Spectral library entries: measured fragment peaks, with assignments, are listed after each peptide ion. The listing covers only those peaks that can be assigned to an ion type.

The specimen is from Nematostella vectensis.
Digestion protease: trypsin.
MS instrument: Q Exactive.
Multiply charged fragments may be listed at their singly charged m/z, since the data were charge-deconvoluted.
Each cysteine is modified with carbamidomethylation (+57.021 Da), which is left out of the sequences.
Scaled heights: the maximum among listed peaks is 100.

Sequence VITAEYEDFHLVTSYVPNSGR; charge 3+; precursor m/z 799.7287
175.119 6 y1
185.165 79 a2
213.160 24 b2
215.139 27 int(IT)
302.135 14 int(TAE)
530.267 80 y5
629.334 17 y6
665.351 6 y12²⁺
792.401 6 y7
879.425 20 y8
980.478 55 y9
1079.549 44 y10
1084.514 4 y19-NH3²⁺
1192.624 30 y11
1883.887 16 y16
2012.934 21 y17
2083.974 41 y18
2185.014 100 y19
Confidence: 99%

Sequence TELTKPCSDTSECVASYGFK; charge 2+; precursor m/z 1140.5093
203.101 6 a2
212.139 2 int(TK-H2O)
215.139 7 int(LT)
230.150 21 int(TK)
231.097 23 b2
343.233 5 int(LTK)
344.182 16 b3
351.202 7 y3
427.221 9 b4-H2O
445.230 19 b4
514.266 6 y4
555.311 4 b5-H2O
601.298 8 y5
672.334 10 y6
918.405 8 y16²⁺
1131.519 7 precursor-H2O²⁺
1131.997 8 precursor-NH3²⁺
1248.559 5 y11
1450.610 2 y13
1689.687 2 y15-H2O
1707.695 100 y15
2049.920 10 y18
2280.012 78 precursor
Confidence: 99%